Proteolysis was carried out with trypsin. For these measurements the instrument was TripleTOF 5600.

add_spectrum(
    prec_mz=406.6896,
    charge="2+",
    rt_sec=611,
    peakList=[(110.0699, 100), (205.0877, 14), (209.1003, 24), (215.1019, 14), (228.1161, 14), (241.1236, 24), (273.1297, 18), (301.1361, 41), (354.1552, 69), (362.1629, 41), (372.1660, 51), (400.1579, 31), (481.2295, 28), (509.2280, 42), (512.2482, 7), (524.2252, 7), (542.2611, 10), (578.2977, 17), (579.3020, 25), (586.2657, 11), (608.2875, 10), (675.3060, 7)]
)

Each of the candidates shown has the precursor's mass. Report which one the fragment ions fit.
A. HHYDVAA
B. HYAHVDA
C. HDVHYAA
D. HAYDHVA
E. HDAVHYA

Answer: B
Matching b and y ions: 2 for A, 8 for B, 2 for C, 4 for D and 2 for E.

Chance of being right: 99%
Peak identities: 110.07 = H immonium, 205.09 = y2, 209.10 = AH internal, 215.10 = VD internal, 273.13 = a2, 301.14 = b2, 354.16 = b3-H2O, 362.16 = b6++, 372.17 = b3, 481.23 = a4, 509.23 = b4, 512.25 = y5, 608.29 = b5, 675.31 = y6